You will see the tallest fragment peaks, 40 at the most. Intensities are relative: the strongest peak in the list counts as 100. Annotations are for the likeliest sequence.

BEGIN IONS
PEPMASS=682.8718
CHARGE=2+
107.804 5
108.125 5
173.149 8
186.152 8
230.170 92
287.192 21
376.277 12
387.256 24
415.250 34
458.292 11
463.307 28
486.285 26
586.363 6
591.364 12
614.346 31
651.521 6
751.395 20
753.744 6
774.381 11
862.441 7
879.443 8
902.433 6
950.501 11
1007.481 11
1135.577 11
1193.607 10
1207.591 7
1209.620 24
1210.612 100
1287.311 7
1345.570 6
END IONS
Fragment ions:
- 230.170: whole tag
- 415.250: b2
- 614.346: b4
- 463.307: y2
- 486.285: b3
- 387.256: a2
- 287.192: b1
- 751.395: y4
- 376.277: y1
- 591.364: y3
- 774.381: b5
- 950.501: y6
- 458.292: a3
- 879.443: y5
- 862.441: y5-NH3
- 902.433: b6
Top hit: (tmt)-GQAQC(cam)QSK(tmt)
Probability: 99%
Modifications: a TMT 6/10/11-plex tag on the N-terminus, carbamidomethylation on C5 and a TMT 6/10/11-plex tag on K8
Monoisotopic mass: 1363.7284 Da
Error: +0.5 ppm
Matched intensity: 62%
Bonds covered: 7 of 7
Protein: Keratinocyte proline-rich protein (KPRP, Q5T749)
Stretches of unproven order: none

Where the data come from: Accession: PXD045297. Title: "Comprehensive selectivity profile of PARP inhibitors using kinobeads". The biological material was derived from Homo sapiens. Lysate mix (HEK293, K-562, placenta, HepG2) incubated with kinobeads and inhibitor dose series (30 uM start, 5-fold dilution); TMT labelled, no offline fractionation, Orbitrap LC-MS/MS. Sample conditions: material: lysate mix of HEK293, K-562, HepG2 cells and placenta; method: kinobeads pull-down, TMT labelled. Digestion was done with trypsin.